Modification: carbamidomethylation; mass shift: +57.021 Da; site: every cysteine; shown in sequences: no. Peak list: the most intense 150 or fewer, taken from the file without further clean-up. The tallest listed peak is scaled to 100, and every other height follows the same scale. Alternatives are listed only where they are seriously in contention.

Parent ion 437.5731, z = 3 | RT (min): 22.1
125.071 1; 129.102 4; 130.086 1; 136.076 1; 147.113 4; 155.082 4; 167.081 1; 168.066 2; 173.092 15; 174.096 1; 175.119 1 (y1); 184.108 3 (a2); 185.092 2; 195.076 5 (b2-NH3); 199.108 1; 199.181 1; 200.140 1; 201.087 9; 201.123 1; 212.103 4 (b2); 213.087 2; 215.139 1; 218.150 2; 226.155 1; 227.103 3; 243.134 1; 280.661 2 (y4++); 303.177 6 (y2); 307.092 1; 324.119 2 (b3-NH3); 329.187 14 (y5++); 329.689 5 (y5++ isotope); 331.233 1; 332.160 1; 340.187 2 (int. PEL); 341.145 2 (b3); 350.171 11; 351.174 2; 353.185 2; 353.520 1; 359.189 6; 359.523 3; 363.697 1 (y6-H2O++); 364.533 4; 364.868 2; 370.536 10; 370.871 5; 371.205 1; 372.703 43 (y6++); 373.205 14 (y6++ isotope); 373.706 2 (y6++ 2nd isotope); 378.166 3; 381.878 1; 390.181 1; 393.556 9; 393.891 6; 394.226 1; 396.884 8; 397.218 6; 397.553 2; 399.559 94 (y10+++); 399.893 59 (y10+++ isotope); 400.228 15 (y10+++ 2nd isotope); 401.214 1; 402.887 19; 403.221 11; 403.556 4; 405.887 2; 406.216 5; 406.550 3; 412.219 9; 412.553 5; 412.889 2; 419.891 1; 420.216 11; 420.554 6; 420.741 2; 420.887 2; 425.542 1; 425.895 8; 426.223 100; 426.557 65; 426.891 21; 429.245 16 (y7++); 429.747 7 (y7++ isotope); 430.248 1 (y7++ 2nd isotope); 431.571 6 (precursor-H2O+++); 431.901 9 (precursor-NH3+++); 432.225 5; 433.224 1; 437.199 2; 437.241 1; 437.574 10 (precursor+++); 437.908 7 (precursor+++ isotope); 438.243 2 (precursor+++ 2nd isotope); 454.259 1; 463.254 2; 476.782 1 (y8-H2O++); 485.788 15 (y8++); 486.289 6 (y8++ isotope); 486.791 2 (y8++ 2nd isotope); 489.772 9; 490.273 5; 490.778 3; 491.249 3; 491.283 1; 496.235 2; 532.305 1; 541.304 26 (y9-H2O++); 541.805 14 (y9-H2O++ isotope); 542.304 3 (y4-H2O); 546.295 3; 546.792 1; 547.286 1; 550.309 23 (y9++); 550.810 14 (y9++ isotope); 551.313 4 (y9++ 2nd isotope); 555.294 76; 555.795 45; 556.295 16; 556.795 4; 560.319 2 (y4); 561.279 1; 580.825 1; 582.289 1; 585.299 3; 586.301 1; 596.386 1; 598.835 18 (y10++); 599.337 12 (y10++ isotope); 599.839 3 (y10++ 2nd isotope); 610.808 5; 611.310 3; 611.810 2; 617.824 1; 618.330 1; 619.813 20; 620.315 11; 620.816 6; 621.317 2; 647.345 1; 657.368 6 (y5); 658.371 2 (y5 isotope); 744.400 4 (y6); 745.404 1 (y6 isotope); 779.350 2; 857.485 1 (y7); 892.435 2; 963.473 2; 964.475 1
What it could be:
  NPELLSPKEQR (99%)
Molecular formula: C56H95N17O19
Calculated monoisotopic mass: 1309.6990 Da
Error: -1.2 ppm
Share of listed intensity explained: 42%
Backbone bonds with an ion: 9 of 10

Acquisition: Conditions of this sample: run type: standard. Note that fragmentation was by HCD. Source: synthetic peptides.